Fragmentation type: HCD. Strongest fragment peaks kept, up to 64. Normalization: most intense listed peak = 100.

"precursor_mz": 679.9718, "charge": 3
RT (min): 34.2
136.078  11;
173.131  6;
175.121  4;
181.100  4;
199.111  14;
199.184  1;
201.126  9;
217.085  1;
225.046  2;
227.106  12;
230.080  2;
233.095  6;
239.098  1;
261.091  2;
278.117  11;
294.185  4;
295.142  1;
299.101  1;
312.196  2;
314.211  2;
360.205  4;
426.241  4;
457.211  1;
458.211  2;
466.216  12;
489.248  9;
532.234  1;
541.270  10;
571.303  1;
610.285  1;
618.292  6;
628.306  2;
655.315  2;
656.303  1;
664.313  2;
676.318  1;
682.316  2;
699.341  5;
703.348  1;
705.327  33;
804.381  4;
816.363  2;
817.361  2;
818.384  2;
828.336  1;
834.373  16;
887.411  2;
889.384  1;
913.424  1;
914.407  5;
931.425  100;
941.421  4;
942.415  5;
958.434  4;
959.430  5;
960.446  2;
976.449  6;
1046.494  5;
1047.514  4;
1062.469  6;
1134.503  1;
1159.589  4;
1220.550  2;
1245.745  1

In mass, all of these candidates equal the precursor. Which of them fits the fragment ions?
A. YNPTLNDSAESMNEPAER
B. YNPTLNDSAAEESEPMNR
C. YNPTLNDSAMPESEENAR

The answer is C.

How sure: 0.99
Marked peaks: y1 +R 175.121 | y3 +NA 360.205 | y4 +E 489.248 | y5 +E 618.292 | y6 +S 705.327 | y7 +E 834.373 | y8 +P 931.425 | y8^2 466.216 | y9 +M 1062.469 | b2 +YN 278.117 | b6 703.348 | b7 +D 818.384 | b9 +SA 976.449 | y7-H2O 816.363 | y8-H2O^2 457.211 | b2-NH3 261.091 | b4-H2O 458.211 | b9-H2O 958.434 | b9-NH3 959.430 | internal PT-H2O 181.100 | internal PT 199.111 | internal ES 217.085 | internal PE 227.106 | internal ND 230.080 | internal PTL-H2O 294.185 | internal PTL 312.196 | internal NPTL 426.241 | internal PTLND 541.270 | internal PTLNDS 628.306 | immonium Y 136.078 | y7-H2O+i 817.361